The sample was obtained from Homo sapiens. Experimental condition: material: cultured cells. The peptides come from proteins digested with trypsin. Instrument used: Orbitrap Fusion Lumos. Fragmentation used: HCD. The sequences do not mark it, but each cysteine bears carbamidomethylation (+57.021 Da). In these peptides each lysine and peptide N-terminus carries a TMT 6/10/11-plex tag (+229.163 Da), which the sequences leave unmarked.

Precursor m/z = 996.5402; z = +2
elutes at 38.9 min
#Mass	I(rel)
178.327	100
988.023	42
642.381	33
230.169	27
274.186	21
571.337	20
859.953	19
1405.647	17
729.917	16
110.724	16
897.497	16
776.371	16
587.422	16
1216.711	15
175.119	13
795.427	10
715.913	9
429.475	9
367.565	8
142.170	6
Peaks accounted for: 988.023 -> p-NH3++ | 230.169 -> whole tag | 274.186 -> y2 | 859.953 -> b10++ | 1405.647 -> y11 | 729.917 -> b8++ | 776.371 -> y6 | 587.422 -> b1 | 1216.711 -> b6 | 175.119 -> y1 | 795.427 -> b9++
Proposed sequence: KQQMLENQMEVR
Confidence: 0.99
Precursor error: -2.0 ppm; Matched intensity: 49%; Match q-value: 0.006; Protein: Spectrin beta chain, non-erythrocytic 1 (SPTBN1, Q01082); Protein positions: 1421-1432; Protein's organism: Homo sapiens; Neutral mass: 1991.066 Da; Residues the ladder does not order: Q2-E6, N7-Q8